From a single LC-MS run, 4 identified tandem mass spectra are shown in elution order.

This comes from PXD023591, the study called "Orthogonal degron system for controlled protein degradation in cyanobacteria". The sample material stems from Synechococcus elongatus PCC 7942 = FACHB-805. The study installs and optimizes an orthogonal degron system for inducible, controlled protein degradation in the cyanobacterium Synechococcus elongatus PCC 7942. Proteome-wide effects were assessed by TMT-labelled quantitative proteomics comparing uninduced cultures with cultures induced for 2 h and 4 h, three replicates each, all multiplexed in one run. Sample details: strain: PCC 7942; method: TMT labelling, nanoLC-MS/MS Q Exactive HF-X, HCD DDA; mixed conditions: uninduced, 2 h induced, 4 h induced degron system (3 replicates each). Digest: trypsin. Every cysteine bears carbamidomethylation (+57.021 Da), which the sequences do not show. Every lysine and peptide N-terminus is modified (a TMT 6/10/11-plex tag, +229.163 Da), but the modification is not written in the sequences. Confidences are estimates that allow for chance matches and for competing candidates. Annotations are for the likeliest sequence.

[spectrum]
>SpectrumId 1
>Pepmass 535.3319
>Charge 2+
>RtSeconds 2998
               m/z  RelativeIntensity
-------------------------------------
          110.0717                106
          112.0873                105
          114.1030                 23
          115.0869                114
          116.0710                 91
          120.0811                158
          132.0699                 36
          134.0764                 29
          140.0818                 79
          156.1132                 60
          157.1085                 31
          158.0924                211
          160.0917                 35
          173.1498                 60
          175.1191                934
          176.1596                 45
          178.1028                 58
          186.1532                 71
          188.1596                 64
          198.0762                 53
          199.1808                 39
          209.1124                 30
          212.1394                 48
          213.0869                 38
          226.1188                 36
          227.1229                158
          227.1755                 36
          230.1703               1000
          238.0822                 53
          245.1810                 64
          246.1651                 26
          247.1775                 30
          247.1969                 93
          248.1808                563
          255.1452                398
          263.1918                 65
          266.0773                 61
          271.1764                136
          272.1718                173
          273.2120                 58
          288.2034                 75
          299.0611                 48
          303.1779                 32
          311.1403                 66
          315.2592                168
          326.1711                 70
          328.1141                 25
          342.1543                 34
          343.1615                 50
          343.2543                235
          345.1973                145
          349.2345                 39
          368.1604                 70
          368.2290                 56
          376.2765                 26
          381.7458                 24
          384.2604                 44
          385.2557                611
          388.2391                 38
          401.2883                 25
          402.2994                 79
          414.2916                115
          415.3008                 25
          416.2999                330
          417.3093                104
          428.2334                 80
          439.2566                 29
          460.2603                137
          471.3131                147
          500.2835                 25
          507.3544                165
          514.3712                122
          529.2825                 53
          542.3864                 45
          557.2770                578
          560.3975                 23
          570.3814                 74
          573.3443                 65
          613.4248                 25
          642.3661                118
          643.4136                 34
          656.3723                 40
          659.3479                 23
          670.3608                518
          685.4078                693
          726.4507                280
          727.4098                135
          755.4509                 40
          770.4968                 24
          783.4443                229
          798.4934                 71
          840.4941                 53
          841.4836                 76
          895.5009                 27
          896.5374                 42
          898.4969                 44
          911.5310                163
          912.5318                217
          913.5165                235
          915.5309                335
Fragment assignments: 175.1191 y1 +R, 272.1718 y2 +P, 385.2557 y3 +L, 500.2835 y4 +D, 656.3723 y6 +GV, 727.4098 y7 +A, 343.2543 b1 +I, 414.2916 b2 +A, 471.3131 b3 +G, 570.3814 b4 +V, 685.4078 b5 +D, 798.4934 b6 +L, 157.1085 y1-H2O, 158.0924 y1-NH3, 255.1452 y2-NH3, 368.2290 y3-NH3, 315.2592 a1, 542.3864 a4, 770.4968 a6, 326.1711 internal DLP, 343.1615 internal AGVD, 112.0873 immonium R-NH3, 230.1703 cleaved tag
First choice: IAGVDLPR (99%)

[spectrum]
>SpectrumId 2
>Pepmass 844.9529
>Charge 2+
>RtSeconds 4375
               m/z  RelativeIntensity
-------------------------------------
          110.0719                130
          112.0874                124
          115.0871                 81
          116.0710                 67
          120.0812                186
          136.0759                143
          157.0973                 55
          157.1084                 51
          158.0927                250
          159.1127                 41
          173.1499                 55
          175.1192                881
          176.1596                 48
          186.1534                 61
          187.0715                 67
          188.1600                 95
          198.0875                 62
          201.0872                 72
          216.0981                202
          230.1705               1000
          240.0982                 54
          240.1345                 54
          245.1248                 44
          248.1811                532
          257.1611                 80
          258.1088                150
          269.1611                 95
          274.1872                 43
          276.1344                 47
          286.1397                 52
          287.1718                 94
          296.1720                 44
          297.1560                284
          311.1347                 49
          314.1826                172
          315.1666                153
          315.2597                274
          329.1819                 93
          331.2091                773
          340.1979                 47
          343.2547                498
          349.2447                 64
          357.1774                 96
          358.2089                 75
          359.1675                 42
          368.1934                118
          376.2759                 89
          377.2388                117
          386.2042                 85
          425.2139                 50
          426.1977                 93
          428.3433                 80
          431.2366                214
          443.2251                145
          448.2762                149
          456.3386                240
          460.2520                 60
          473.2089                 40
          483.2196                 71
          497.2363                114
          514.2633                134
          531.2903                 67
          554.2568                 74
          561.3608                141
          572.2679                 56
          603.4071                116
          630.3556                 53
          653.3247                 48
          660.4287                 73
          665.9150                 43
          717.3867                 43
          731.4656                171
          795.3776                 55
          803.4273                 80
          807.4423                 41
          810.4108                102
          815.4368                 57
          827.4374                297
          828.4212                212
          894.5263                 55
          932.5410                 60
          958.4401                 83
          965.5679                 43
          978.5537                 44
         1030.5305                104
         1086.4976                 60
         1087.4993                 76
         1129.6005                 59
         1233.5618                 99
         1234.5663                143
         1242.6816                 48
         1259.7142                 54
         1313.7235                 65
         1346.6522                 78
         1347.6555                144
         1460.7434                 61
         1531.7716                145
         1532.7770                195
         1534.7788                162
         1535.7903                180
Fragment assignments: 175.1192 y1 +R, 795.3776 y7, 958.4401 y8 +Y, 1086.4976 y9 +Q, 1233.5618 y10 +F, 1346.6522 y11 +I, 343.2547 b1 +L, 456.3386 b2 +I, 603.4071 b3 +F, 731.4656 b4 +Q, 894.5263 b5 +Y, 965.5679 b6 +A, 157.1084 y1-H2O, 158.0927 y1-NH3, 245.1248 y2-NH3, 359.1675 y3-NH3, 473.2089 y4-NH3, 315.2597 a1, 428.3433 a2, 112.0874 immonium R-NH3, 120.0812 immonium F, 136.0759 immonium Y, 230.1705 cleaved tag, 1087.4993 y9 13C, 1234.5663 y10 13C
First choice: LIFQYASFNNSR (99%)

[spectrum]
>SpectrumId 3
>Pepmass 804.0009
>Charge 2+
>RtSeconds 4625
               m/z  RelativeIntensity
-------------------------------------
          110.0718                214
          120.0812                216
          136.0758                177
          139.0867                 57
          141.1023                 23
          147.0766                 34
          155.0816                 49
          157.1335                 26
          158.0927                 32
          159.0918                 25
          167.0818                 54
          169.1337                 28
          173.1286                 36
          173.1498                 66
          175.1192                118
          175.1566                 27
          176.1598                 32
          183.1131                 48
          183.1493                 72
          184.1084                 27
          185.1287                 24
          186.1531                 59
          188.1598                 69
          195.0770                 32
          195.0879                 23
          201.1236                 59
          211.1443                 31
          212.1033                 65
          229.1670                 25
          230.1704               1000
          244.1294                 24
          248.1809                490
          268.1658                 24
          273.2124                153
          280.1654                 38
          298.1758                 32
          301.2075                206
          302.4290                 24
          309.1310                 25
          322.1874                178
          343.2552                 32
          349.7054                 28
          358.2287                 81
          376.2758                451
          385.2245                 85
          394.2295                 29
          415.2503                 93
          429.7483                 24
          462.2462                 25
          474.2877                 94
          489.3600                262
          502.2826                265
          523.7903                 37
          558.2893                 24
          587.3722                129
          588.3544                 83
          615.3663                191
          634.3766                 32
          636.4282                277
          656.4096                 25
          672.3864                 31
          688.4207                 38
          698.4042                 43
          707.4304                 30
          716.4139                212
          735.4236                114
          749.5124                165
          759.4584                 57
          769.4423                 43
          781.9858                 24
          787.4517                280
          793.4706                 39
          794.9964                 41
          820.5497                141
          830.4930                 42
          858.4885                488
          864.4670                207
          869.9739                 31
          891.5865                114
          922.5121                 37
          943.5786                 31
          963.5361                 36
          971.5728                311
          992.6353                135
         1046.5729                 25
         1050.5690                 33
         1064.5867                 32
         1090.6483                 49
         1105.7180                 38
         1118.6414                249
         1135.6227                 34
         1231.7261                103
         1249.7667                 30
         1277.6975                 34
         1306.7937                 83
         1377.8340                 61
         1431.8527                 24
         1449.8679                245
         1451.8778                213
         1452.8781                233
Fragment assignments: 376.2758 y1 +K, 489.3600 y2 +L, 636.4282 y3 +F, 749.5124 y4 +L, 820.5497 y5 +A, 891.5865 y6 +A, 992.6353 y7 +T, 1105.7180 y8 +I, 1249.7667 y10 +GS, 1306.7937 y11 +G, 301.2075 b1 +A, 358.2287 b2 +G, 415.2503 b3 +G, 502.2826 b4 +S, 615.3663 b5 +I, 716.4139 b6 +T, 787.4517 b7 +A, 858.4885 b8 +A, 971.5728 b9 +L, 1118.6414 b10 +F, 1231.7261 b11 +L, 698.4042 b6-H2O, 769.4423 b7-H2O, 273.2124 a1, 474.2877 a4, 587.3722 a5, 688.4207 a6, 759.4584 a7, 830.4930 a8, 943.5786 a9, 1090.6483 a10, 794.9964 precursor-H2O++, 157.1335 internal AL-CO, 173.1286 internal SI-CO, 183.1131 internal SI-H2O, 185.1287 internal AL, 201.1236 internal SI, 244.1294 internal TAA, 120.0812 immonium F, 230.1704 cleaved tag
First choice: AGGSITAALFLK (99%)
Likely interfering peptide: LTSGFEVTAYIPGIGHNLQEHSVVM[Oxidation]IR, charge 4, m/z 804.18; its peaks: 175.1192 y1, 588.3544 b4, 735.4236 b5, 864.4670 b6, 963.5361 b7, 1064.5867 b8, 1135.6227 b9

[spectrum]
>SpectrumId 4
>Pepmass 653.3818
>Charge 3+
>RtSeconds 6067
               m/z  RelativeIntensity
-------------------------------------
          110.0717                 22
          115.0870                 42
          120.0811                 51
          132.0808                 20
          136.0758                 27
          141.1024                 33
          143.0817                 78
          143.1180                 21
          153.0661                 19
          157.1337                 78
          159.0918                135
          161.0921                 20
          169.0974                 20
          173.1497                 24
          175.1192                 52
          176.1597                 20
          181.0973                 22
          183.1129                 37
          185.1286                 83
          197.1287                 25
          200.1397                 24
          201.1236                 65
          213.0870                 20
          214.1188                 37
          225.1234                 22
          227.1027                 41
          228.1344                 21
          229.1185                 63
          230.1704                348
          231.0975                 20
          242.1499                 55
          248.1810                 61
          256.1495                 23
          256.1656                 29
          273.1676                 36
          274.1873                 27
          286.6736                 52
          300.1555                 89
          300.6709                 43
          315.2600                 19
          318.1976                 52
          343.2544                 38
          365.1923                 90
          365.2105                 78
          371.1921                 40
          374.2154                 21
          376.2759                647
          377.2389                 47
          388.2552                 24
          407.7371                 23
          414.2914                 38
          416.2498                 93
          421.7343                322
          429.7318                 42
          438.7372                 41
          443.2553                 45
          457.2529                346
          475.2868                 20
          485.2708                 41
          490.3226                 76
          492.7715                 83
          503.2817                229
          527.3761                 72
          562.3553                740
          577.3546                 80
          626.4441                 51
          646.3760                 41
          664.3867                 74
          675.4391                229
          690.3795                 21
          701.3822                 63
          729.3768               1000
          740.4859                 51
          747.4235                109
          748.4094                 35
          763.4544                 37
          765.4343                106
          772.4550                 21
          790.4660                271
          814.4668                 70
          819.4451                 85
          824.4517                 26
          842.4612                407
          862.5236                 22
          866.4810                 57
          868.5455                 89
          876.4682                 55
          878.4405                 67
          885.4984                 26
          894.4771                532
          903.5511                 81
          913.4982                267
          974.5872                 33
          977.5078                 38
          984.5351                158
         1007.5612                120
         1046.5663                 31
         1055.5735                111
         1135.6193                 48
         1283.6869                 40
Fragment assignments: 376.2759 y1 +K, 562.3553 y2 +W, 675.4391 y3 +L, 790.4660 y4 +D, 903.5511 y5 +L, 974.5872 y6 +A, 416.2498 b1 +W, 503.2817 b2 +S, 729.3768 b4 +PE, 842.4612 b5 +L, 913.4982 b6 +A, 984.5351 b7 +A, 1055.5735 b8 +A, 1283.6869 b10 +LD, 273.1676 y2-NH3++, 772.4550 y4-H2O, 485.2708 b2-H2O, 824.4517 b5-H2O, 388.2552 a1, 475.2868 a2, 701.3822 a4, 814.4668 a5, 885.4984 a6, 115.0870 internal AA-CO, 143.0817 internal AA, 157.1337 internal LA-CO, 185.1286 internal LA, 201.1236 internal LD-CO, 214.1188 internal AAA, 227.1027 internal PE, 229.1185 internal LD, 256.1656 internal LAA, 300.1555 internal ALD, 371.1921 internal AALD, 159.0918 immonium W, 230.1704 cleaved tag
First choice: WSPELAAALDLWK (99%)